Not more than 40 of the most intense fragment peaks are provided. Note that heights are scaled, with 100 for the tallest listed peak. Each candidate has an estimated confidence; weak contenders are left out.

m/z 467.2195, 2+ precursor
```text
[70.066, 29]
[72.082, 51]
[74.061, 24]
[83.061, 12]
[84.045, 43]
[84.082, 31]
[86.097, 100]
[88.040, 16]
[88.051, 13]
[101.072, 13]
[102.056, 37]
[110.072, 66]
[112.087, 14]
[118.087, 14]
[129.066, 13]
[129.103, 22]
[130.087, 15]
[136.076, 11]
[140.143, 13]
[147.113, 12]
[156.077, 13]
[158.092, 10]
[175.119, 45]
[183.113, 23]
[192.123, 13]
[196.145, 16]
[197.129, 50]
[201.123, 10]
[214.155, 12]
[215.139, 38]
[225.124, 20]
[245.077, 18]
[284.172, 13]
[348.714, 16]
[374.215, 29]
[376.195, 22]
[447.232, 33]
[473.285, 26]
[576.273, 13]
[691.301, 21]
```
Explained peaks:
86.097: Imm-L/I
175.119: y1
84.045: Imm-E-H2O
215.139: a2
102.056: a1
447.232: y4
376.195: y3
691.301: y6
225.124: b2-H2O
88.040: Imm-D
112.087: Imm-R-NH3
576.273: y5
158.092: y1-NH3
Assignment: ELDEASNR
Conf.: confident
Other contenders: -
Modified residues: none | Elemental formula: C36H60N12O17 | Backbone bonds with an ion: 5 of 7 | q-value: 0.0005 | Precursor neutral mass: 932.424 Da | Residues the ladder does not order: E1-L2, S6-N7

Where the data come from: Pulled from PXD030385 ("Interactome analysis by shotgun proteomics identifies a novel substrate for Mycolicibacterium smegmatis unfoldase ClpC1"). Species sampled: Mycolicibacterium smegmatis MC2 155. The sample: strain: MC2155; treatment: anti-FLAG co-immunoprecipitation. The proteins had been digested by trypsin. Mass spectrometer: Q Exactive.